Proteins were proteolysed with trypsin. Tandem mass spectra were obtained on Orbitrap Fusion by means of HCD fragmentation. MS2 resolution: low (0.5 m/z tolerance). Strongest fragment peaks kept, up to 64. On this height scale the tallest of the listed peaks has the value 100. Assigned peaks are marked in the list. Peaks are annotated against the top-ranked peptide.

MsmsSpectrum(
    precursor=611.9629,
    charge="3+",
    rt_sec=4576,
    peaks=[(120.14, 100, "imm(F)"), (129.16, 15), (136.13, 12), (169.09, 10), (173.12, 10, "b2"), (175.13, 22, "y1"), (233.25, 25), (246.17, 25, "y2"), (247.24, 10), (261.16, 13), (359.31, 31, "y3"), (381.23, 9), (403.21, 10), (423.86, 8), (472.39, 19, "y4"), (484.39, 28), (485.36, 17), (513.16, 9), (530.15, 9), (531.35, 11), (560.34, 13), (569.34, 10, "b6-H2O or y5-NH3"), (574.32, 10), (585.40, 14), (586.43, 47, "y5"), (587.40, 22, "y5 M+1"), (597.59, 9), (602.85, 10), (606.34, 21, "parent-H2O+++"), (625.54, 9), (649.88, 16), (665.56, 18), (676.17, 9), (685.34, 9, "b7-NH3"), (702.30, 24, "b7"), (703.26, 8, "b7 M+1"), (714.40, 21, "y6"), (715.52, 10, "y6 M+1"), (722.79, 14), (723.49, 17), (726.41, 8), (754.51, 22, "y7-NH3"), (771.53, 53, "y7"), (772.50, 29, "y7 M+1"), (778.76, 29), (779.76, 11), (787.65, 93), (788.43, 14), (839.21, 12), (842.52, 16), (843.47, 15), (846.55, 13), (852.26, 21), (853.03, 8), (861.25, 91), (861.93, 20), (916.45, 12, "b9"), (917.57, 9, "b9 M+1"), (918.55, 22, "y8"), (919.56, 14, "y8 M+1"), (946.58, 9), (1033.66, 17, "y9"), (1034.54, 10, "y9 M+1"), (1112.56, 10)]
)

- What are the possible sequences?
  TAQDNGDVDFGQNLIAR
Certainty: almost certain, 99%

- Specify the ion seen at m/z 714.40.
  Assignment for m/z 714.40: y6, i.e. the last 6 residues (QNLIAR), charge 1+.

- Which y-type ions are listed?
  y1, y2, y3, y4, y5, y6, y7, y8 and y9.

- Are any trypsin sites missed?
  None were missed.

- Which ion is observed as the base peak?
  m/z 120.14 = imm(F); the immonium ion of phenylalanine.